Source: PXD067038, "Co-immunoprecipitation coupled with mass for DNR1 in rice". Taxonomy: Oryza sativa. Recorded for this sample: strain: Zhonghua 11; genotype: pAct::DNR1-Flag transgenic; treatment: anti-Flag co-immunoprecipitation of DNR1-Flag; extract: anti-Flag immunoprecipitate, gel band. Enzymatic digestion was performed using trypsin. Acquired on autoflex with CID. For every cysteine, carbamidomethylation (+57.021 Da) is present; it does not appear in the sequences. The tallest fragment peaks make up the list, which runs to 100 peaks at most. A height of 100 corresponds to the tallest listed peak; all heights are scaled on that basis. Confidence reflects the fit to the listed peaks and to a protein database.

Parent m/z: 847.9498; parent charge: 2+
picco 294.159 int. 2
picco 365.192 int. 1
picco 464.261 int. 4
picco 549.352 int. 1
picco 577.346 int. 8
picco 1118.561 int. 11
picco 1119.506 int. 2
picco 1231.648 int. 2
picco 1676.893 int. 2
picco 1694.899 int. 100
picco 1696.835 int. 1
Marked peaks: 1118.561 -> y12 | 1231.648 -> y13 | 294.159 -> b3 | 365.192 -> b4 | 464.261 -> b5 | 577.346 -> b6 | 549.352 -> a6 | 1694.899 -> precursor
Best hit: HGVAVIPGSASGGPGYIR
Assignment confidence: 60%
Measured neutral mass: 1693.885 Da